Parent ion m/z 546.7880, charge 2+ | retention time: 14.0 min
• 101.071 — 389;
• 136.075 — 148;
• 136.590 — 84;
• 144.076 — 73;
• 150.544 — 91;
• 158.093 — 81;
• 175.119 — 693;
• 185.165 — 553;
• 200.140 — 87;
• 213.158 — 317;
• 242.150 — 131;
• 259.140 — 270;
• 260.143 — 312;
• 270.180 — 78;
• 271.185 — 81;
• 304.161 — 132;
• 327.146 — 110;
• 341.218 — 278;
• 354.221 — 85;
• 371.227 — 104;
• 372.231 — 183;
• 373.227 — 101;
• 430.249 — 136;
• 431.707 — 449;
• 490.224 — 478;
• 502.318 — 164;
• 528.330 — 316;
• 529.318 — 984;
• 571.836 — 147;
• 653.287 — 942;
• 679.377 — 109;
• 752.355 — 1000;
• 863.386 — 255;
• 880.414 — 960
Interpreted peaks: 175.12: y(1) +R, 304.16: y(2) +E, 490.22: y(4) +GE, 653.29: y(5) +Y, 327.15: y(5)(2+), 752.36: y(6) +V, 880.41: y(7) +Q, 213.16: b(2) +VL, 341.22: b(3) +Q, 158.09: y(1)-NH3, 863.39: y(7)-NH3, 431.71: y(7)-H2O(2+), 185.17: a(2), 242.15: internal LQ, 101.07: imm. Q, 136.08: imm. Y
Leading candidate: VLQVYGEER (secure)
Mods: none
Elemental formula: C48H77N13O16
Theoretical neutral mass: 1091.5611 Da
Mass error: +0.3 ppm
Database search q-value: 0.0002
Species: Eubacterium maltosivorans
Order taken from the database: V1-L2, G6-E7

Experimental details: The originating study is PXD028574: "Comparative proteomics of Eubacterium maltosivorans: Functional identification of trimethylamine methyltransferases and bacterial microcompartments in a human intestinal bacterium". Taxon: Eubacterium maltosivorans. Sample details: material: cells; medium: basal medium with 2.5 g/L peptone and 2.5 g/L yeast extract; time: late exponential phase. Cleaved with trypsin. How were the spectra acquired? On Orbitrap Exploris 480, using HCD.